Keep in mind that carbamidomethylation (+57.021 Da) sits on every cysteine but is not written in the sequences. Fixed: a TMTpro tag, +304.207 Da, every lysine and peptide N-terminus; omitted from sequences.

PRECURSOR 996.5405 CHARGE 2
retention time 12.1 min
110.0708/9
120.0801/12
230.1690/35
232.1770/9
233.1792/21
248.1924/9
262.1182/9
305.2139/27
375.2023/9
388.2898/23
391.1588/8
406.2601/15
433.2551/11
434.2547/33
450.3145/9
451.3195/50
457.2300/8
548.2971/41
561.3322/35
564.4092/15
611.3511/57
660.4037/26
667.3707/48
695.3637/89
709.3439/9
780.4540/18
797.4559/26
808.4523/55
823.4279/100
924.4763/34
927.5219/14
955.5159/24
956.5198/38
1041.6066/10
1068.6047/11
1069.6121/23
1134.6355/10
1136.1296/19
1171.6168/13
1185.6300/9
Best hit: ENFLFLTPDCK [secure, 99%]
PTMs: only the fixed ones; Molecular formula: C79[13C]14H144N16[15N]4O25S; Calculated mass: 1991.0683 Da; Error: -0.9 ppm; Explained intensity: 64%; Bonds covered: 9 of 10; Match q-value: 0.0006; Source protein: Kininogen-1 (KNG1, P01042); Precursor neutral mass: 1991.066 Da
Matched peaks:
- y4, 823.4279
- b3, 695.3637
- y2, 611.3511
- b4, 808.4523
- y1, 451.3195
- a3, 667.3707
- b2, 548.2971
- y5, 924.4763
- b1, 434.2547
- cleaved tag, 305.2139
- b5, 955.5159
- a4, 780.4540
- a1, 406.2601
- a5, 927.5219
- F immonium, 120.0801
- b6, 1068.6047
- int NF, 262.1182
- y3-NH3, 709.3439
- int NFL, 375.2023

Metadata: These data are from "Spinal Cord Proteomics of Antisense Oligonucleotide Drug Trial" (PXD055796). The material is from Homo sapiens. Sample conditions: run type: fraction series; material: spinal cord tissue; extract: high-pH reversed-phase peptide fraction; fraction: 06. Proteolysis was carried out with trypsin. Setup: Orbitrap Astral, HCD.